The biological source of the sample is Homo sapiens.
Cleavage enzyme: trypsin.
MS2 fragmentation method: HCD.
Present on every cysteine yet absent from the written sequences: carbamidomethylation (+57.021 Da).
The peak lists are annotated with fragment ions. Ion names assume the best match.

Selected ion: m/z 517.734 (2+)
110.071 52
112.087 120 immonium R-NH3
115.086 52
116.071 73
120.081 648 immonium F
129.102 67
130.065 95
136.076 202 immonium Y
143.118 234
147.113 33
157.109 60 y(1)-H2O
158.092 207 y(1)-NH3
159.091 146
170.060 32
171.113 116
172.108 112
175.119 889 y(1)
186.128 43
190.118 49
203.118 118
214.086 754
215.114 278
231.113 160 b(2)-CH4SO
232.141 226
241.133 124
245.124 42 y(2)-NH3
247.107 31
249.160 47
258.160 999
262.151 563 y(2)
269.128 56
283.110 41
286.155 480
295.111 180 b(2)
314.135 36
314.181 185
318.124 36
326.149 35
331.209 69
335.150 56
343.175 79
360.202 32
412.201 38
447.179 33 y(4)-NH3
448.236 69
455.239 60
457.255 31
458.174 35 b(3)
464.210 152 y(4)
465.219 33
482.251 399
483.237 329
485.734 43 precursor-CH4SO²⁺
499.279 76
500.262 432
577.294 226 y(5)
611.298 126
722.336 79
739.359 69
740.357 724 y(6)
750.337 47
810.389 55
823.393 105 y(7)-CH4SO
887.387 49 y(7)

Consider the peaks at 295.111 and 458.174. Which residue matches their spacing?
The difference is 163.063, which corresponds to tyrosine (Y), residue mass 163.063.

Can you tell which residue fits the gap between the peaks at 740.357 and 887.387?
Peak-to-peak difference 147.030; matches methionine (M) with oxidation, residue mass 147.035.

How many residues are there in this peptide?
Residues: 8.

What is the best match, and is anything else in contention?
1) FM(ox)YLSDSR: 99%

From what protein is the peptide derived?
Uromodulin (UMOD, P07911), residues 358 to 365.

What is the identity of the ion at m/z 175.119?
The ion y(1) gives the peak at m/z 175.119; it corresponds to the last residue (R), charge 1+.

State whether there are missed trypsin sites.
No site was missed.